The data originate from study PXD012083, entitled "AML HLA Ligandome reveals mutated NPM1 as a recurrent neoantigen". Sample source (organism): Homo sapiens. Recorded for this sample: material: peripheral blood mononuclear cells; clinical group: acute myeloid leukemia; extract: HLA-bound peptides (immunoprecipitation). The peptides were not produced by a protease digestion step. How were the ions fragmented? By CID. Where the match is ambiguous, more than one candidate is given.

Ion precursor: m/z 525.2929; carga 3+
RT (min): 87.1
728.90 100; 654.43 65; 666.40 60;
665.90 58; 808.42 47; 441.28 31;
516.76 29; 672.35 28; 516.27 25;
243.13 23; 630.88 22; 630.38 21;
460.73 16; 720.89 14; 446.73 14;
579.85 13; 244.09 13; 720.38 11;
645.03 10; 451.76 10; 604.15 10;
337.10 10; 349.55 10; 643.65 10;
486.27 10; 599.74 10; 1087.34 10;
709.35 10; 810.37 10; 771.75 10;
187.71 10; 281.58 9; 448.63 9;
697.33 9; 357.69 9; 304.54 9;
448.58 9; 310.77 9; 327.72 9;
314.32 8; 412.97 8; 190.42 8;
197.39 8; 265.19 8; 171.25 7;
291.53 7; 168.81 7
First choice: NEATGGKYVPRAVLV
Probability correct: 90%
Chemical formula: C70H116N20O21; Calculated mass: 1572.8624 Da; Error: -3.5 ppm; Cleavages seen: 6 of 14; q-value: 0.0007; Organism: Homo sapiens; Residues whose order the peaks leave open: N1-E2, G5-V9, P10-V13
Explained peaks: 244.09: b(2); 327.72: y(6)++; 460.73: b(9)++; 579.85: y(11)++; 630.38: y(12)++; 630.88: y(12)++ M+1; 654.43: y(6); 665.90: y(13)++; 666.40: y(13)++ M+1; 672.35: b(13)++; 728.90: b(14)++